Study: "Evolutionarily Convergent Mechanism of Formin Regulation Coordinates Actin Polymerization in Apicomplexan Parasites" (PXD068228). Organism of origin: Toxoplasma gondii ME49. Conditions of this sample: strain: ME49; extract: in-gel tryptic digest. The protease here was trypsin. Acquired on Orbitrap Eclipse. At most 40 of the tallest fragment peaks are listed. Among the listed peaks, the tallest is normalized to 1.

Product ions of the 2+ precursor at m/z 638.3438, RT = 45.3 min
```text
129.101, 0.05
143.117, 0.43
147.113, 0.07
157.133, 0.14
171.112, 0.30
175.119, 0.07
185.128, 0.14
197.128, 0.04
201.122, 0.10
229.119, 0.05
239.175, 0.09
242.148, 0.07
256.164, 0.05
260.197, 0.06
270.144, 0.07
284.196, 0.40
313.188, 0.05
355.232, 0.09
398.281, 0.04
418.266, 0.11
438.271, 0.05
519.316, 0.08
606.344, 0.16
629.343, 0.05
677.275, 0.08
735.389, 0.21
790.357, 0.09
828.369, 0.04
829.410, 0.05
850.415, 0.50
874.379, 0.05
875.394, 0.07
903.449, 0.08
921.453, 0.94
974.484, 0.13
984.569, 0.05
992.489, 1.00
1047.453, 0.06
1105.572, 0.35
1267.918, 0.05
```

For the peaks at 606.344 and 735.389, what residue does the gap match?
That is a gap of 129.045, so it matches glutamate (E) (residue mass 129.043).

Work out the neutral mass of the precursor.
1274.673 Da, where the mass equals 2 times (m/z − 1.00728).

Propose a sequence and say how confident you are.
#1 GILAADESTGTIK (prob. 99%)

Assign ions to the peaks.
129.101 y(1)-H2O | 143.117 a(2) | 147.113 y(1) | 157.133 int(LA-CO) | 171.112 b(2) | 185.128 int(LA) | 256.164 int(LAA) | 260.197 y(2) | 284.196 b(3) | 355.232 b(4) | 418.266 y(4) | 519.316 y(5) | 606.344 y(6) | 629.343 p-H2O++ | 735.389 y(7) | 850.415 y(8) | 903.449 y(9)-H2O | 921.453 y(9) | 974.484 y(10)-H2O | 992.489 y(10) | 1105.572 y(11)

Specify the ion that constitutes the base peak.
The ion observed at m/z 992.489 is y(10). It represents the last 10 residues (AADESTGTIK), charge 1+.